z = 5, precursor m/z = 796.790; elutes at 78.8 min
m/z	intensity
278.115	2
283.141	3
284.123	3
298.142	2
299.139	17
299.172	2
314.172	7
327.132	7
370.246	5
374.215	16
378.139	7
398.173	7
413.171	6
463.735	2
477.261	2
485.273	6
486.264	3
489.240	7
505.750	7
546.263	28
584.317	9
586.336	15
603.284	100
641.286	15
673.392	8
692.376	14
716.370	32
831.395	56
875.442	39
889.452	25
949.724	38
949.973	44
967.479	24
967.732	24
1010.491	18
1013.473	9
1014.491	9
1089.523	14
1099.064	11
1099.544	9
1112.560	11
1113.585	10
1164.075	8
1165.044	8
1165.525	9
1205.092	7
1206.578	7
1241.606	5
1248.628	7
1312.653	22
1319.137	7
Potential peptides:
1. GLKADLMDRLQAALDNEAGGRPAMEPGNGSLDLGGDAAGR: 0.90
PTMs: none; Molecular formula: C163H271N53O59S2; Calculated monoisotopic mass: 3978.9276 Da; Backbone bonds with an ion: 10 of 39; Species: Mus musculus; Precursor neutral mass: 3978.914 Da
Labelled peaks:
374.22: y4
489.24: y5 +D
546.26: y6 +G
603.28: y7 +G
716.37: y8 +L
831.40: y9 +D
370.25: b4
485.27: b5 +D
692.38: b13(2+)
1312.65: b25(2+)
875.44: b25(3+)
463.74: y10-H2O(2+)
1014.49: y11-NH3
284.12: internal EPG

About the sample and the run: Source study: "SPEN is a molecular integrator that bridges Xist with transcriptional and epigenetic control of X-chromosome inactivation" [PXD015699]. Sample organism: Mus musculus. The sample: material: nuclear extract; extract: GFP-trap immunoprecipitate. Protease for the digest: trypsin. Acquired on Q Exactive HF-X with HCD.